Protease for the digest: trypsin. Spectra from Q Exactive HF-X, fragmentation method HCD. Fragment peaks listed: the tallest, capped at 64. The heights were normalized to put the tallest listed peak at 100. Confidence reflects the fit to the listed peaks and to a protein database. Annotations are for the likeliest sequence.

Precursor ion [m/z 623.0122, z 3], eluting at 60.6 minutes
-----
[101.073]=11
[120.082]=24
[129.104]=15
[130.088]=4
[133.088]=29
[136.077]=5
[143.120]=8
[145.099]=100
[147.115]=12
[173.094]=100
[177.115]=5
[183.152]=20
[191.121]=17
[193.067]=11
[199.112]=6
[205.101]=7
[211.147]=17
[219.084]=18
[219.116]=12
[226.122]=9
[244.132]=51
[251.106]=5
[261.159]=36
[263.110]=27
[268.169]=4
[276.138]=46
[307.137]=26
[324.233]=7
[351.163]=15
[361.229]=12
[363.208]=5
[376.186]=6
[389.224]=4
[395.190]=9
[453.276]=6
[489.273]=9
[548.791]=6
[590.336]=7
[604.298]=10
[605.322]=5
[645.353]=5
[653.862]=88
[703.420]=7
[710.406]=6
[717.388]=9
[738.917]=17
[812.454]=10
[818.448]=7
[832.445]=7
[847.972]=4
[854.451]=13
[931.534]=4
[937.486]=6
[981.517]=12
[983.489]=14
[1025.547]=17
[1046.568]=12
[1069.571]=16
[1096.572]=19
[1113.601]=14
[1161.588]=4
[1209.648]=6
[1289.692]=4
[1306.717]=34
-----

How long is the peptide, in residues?
Number of residues: 17.

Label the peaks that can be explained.
Imm-F = 120.082 | y1-H2O = 129.104 | y1-NH3 = 130.088 | a2 = 145.099 | y1 = 147.115 | b2 = 173.094 | int. LP-CO = 183.152 | int. AF-CO = 191.121 | int. FG = 205.101 | int. LP = 211.147 | int. AF = 219.116 | b3-H2O = 226.122 | b3 = 244.132 | y2 = 261.159 | int. GLP = 268.169 | int. AFG = 276.138 | int. LPI = 324.233 | y3 = 376.186 | int. AFGL = 389.224 | int. PILE = 453.276 | y4 = 489.273 | y9(2+) = 548.791 | int. PILEH = 590.336 | y5 = 604.298 | y11-NH3(2+) = 645.353 | y11(2+) = 653.862 | int. PILEHI = 703.420 | y12(2+) = 710.406 | y6 = 717.388 | y13(2+) = 738.917 | y14(2+) = 812.454 | y15(2+) = 847.972 | y7 = 854.451 | y8 = 983.489 | y9 = 1096.572 | y10 = 1209.648 | y11-NH3 = 1289.692 | y11 = 1306.717

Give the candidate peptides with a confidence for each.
{"TAAFGLPILEHIDLDNK": "99%"}

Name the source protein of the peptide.
DEAD-box ATP-dependent RNA helicase CshA (cshA, A0AB35FXF3, Leuconostoc gelidum), residues 52 to 68; number of other genes with the same peptide: 1.